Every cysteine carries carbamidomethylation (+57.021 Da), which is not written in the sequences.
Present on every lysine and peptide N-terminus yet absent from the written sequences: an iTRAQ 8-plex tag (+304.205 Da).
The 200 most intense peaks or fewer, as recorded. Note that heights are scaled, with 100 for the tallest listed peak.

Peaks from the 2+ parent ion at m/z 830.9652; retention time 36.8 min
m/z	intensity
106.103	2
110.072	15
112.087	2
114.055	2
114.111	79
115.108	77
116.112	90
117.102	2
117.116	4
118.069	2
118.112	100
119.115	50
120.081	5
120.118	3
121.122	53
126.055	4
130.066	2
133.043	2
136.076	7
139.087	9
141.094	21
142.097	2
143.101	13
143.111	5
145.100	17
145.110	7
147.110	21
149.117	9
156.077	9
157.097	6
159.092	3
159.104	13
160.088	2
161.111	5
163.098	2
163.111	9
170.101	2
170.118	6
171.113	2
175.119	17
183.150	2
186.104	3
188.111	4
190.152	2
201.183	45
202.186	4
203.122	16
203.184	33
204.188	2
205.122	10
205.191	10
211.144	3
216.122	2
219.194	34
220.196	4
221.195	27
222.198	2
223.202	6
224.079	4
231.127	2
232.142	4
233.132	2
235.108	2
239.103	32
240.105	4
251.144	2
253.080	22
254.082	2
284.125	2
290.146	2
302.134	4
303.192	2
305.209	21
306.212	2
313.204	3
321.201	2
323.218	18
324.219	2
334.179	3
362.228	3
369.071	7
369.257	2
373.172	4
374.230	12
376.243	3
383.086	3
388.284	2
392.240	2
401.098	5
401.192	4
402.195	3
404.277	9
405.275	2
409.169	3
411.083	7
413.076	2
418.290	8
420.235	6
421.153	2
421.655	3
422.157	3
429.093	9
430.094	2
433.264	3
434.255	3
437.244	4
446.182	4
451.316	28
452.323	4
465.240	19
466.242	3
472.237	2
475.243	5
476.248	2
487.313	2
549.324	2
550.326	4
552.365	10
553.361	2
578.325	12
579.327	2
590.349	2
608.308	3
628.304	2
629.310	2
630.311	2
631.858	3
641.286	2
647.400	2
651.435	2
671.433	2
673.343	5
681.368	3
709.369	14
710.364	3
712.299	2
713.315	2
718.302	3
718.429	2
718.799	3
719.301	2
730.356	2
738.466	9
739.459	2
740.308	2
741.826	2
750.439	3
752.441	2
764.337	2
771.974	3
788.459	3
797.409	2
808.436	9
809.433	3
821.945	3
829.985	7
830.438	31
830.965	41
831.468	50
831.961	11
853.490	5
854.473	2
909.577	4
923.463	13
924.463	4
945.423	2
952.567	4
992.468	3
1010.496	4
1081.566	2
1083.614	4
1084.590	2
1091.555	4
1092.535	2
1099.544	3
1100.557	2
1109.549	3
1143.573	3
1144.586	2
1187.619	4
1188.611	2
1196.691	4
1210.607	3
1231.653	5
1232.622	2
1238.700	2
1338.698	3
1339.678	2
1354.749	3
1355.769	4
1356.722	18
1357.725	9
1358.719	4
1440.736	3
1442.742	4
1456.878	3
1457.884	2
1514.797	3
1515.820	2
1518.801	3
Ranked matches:
1. CLMVDSVTK, probability 0.99
PTMs: only the fixed ones; Precursor mass error: +0.6 ppm; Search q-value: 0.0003; Protein's organism: Penaeus vannamei; Measured neutral mass: 1659.916 Da
Assigned peaks: tag reporter 118.112; tag reporter 116.112; tag reporter 114.111; tag reporter 115.108; tag reporter 121.122; tag reporter 119.115; precursor++ isotope 831.468; precursor++ 830.965; y_1 451.316; b_1 465.240; b_3 709.369; b_5 923.463; b_2 578.325; y_2 552.365; y_4 738.466; b_4 808.436; y_5 853.490; y_7 1083.614; y_1 isotope 452.323; b_7-H2O 1091.555; b_6 1010.496; y_8 1196.691; tag reporter 117.116; a_1 437.244; y_6 952.567; a_2 550.326; b_5 isotope 924.463; tag reporter 120.118; b_6-H2O 992.468; a_3 681.368; b_7 1109.549; b_8 1210.607; b_4 isotope 809.433; b_1 isotope 466.242; precursor-H2O++ 821.945; a_7 1081.566; tag reporter 117.102; b_2 isotope 579.327; immonium C(cam) 133.043; y_3 651.435

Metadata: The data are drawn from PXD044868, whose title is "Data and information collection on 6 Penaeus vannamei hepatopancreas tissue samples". Sample source (organism): Penaeus vannamei. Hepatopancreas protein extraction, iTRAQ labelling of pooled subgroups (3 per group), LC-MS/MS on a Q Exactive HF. Conditions of this sample: material: hepatopancreas; treatment: white spot syndrome virus infection; time: 12 h post infection. Digestion enzyme: trypsin. Which instrument? Q Exactive HF.